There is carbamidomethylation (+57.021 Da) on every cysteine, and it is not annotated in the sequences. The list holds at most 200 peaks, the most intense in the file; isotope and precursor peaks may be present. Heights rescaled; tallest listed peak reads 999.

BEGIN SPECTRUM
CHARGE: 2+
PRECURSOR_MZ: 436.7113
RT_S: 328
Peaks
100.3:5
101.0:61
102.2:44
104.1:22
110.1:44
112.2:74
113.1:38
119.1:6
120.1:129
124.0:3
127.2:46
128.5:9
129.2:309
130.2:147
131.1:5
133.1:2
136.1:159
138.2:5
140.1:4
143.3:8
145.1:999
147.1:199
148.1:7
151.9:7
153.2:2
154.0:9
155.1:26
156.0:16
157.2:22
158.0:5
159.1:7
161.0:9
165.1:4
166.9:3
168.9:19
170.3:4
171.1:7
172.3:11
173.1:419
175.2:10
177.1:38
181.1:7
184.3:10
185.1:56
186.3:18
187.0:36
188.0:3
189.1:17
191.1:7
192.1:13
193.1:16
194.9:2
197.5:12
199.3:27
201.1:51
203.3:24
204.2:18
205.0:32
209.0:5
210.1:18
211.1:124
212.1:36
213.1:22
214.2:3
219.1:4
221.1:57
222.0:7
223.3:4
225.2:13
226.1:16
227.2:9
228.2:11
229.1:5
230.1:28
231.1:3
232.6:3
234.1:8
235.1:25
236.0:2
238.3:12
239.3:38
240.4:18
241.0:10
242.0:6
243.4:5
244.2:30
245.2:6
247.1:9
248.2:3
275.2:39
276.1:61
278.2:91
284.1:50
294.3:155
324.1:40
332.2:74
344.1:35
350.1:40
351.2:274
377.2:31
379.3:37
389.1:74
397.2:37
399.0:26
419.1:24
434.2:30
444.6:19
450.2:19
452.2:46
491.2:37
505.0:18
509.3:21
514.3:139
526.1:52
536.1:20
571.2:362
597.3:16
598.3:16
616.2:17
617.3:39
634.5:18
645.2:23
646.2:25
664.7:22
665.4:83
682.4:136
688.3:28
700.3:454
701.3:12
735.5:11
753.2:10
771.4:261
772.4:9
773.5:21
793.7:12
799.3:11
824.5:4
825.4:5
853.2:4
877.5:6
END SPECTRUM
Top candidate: TAEGYGFK
Confidence: very strong
Modifications: none
Formula: C40H57N9O13
Calculated mass: 871.4076 Da
Precursor error: +0.5 ppm
Explained intensity: 60%
Neutral mass: 871.408 Da
Residues the ladder does not order: none
Explained peaks: 120.1 imm(F), 129.2 y1-H2O, 136.1 imm(Y), 145.1 a2, 147.1 y1, 155.1 b2-H2O, 173.1 b2, 276.1 y2-H2O, 284.1 b3-H2O, 294.3 y2, 351.2 y3, 514.3 y4, 571.2 y5, 682.4 y6-H2O, 700.3 y6, 701.3 y6 13C, 771.4 y7, 772.4 y7 13C

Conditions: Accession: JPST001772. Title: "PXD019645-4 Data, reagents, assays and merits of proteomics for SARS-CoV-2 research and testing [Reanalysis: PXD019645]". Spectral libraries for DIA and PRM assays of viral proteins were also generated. The proteins were cleaved with trypsin. Mass spectrometer used: Orbitrap Fusion Lumos. The fragment scans are low resolution (about ±0.5 m/z).